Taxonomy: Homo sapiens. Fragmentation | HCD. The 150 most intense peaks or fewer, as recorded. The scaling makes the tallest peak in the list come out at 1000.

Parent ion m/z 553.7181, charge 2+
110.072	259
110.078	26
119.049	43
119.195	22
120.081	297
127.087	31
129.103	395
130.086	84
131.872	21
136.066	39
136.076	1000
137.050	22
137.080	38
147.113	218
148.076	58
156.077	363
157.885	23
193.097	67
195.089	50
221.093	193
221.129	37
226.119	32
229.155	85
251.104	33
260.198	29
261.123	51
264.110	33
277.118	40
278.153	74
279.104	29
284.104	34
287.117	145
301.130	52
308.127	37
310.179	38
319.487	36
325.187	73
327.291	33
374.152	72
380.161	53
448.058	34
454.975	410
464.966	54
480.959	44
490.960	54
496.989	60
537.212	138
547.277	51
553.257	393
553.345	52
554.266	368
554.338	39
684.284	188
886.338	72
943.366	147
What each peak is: 136.076 [imm(Y)], 156.077 [y1], 120.081 [imm(F)], 110.072 [imm(H)], 221.093 [b2], 684.284 [y5], 943.366 [y8], 287.117 [y2], 537.212 [y4], 886.338 [y7], 374.152 [y3], 193.097 [a2], 137.080 [imm(Y) M+1], 308.127 [b3], 251.104 [int YS]
Interpretation: YGSDFYSMH
Confidence in the match: 0.99
Other contenders: none found
PTMs: none | Formula: C50H63N11O16S | Calculated mass: 1105.4175 Da | Intensity explained: 48% | Bond coverage: 8 of 8 | Protein's organism: Homo sapiens